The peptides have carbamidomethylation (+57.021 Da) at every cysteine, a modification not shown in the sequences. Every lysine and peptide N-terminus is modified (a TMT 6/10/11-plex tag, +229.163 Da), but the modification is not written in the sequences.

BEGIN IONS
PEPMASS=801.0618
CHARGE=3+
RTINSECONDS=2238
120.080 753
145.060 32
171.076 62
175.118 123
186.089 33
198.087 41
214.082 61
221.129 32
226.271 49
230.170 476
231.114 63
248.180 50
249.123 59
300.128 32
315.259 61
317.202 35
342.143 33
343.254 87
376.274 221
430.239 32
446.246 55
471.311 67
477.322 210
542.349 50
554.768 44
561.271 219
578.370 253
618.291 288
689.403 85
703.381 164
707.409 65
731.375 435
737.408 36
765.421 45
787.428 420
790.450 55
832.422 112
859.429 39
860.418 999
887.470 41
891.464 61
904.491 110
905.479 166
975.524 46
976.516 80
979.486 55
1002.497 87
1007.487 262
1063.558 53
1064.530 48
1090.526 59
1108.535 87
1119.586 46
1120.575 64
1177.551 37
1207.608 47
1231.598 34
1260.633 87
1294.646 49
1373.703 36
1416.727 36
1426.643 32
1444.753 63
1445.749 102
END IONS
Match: SENGLEFTSSGSAN[-17.0265]TETTK
Est. probability: 75%
Lower-ranked matches: another sequence or form - 25%
Precursor neutral mass: 2400.164 Da
Peaks accounted for: imm. F = 120.080, intact tag = 230.170, y3 = 578.370, y1 = 376.274, y2 = 477.322, y6 = 905.479, y4-18 = 689.403, y7 = 976.516, y4 = 707.409, y9 = 1120.575, b8-17 = 1090.526, y5-18 = 790.450, b2 = 446.246, y8 = 1063.558, y11 = 1294.646, y10 = 1207.608, y6-18 = 887.470, b6 = 859.429, b9-17 = 1177.551, b1 = 317.202

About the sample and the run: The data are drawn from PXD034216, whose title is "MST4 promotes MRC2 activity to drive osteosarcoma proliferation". The biological material was derived from Homo sapiens. Experimental condition: strain: SaOS-2; material: osteosarcoma cells; tmt mix: MST4 overexpression and empty vector control, three replicates each. Digestion of the proteins employed trypsin. Instrument = Orbitrap Fusion; fragmentation = HCD.